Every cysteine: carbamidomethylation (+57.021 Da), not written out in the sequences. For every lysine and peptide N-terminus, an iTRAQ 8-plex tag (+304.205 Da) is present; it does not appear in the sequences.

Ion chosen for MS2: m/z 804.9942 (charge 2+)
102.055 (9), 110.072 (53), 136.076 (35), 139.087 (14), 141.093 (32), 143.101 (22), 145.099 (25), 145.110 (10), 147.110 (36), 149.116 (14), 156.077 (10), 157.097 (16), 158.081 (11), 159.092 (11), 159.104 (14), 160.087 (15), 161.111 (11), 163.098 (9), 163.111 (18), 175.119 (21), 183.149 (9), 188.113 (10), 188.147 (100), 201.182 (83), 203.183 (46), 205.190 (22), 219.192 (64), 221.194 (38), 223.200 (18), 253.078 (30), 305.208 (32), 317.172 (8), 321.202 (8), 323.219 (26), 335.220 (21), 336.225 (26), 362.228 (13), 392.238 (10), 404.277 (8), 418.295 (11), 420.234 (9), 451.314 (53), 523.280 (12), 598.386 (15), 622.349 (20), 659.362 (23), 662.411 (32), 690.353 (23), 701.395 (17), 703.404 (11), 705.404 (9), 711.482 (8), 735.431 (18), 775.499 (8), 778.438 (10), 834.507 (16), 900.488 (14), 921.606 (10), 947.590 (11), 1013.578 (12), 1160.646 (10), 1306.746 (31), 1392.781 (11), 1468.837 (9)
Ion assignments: 451.314 is y1+ +K; 662.411 is y3+ +PN; 775.499 is y4+ +L; 392.238 is b1+ +S; 523.280 is b2+ +M; 622.349 is b3+ +V; 735.431 is b4+ +I; 834.507 is b5+ +V; 947.590 is b6+ +L; 305.208 is whole tag
ID: SMVIVLPNK
Est. probability: 0.85
Other possibilities: none found
Elemental formula: C59[13C]14H129N17[15N]2O18S; Theoretical neutral mass: 1607.9894 Da; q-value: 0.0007; Residues the ladder does not order: P7-N8

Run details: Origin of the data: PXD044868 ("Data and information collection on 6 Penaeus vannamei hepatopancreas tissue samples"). Origin (species): Penaeus vannamei. Experimental condition: material: hepatopancreas; treatment: white spot syndrome virus infection; time: 12 h post infection. Digestion: trypsin. Data were collected on Q Exactive HF.